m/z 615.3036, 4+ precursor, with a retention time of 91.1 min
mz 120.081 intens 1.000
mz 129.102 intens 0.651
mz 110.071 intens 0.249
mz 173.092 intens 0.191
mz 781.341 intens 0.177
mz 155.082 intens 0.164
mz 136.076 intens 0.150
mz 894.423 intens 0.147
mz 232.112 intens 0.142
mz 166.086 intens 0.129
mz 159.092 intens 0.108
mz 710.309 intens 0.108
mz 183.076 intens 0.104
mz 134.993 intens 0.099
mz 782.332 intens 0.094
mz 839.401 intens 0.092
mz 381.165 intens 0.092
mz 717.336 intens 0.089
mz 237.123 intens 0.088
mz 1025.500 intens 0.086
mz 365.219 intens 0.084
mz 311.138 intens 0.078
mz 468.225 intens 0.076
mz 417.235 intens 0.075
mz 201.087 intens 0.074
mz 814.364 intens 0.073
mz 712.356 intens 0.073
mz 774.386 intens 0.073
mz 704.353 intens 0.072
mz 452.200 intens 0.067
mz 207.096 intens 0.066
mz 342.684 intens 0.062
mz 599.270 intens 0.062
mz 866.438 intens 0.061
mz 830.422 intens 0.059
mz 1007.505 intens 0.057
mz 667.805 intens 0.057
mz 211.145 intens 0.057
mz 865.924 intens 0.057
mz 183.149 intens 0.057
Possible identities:
  EAFGWHAIIVDGHSVEELCKAF: 90%
Modified residues: none; Mass error: +2.7 ppm; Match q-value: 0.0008; Observed mass: 2457.185 Da
Assigned peaks: immonium F (120.081); immonium H (110.071); a(2) (173.092); b(7)-H2O (781.341); b(8)-H2O (894.423); internal CK (232.112); y(1) (166.086); immonium W (159.092); b(6)-H2O (710.309); b(2)-H2O (183.076); y(7) (839.401); internal GWH (381.165); y(13)++ (717.336); y(2) (237.123); b(9) (1025.500); y(3) (365.219); y(4) (468.225); b(2) (201.087); y(19)+++ (704.353); internal GWHA (452.200); y(15)++ (830.422); b(9)-H2O (1007.505); y(12)++ (667.805); b(16)-H2O++ (865.924)

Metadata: Organisms in this study: Escherichia coli and Homo sapiens. Sample details: strain: A549; material: cells. Sample preparation did not include digestion with a protease. Mass spectrometer Orbitrap Exploris 480, fragmentation HCD.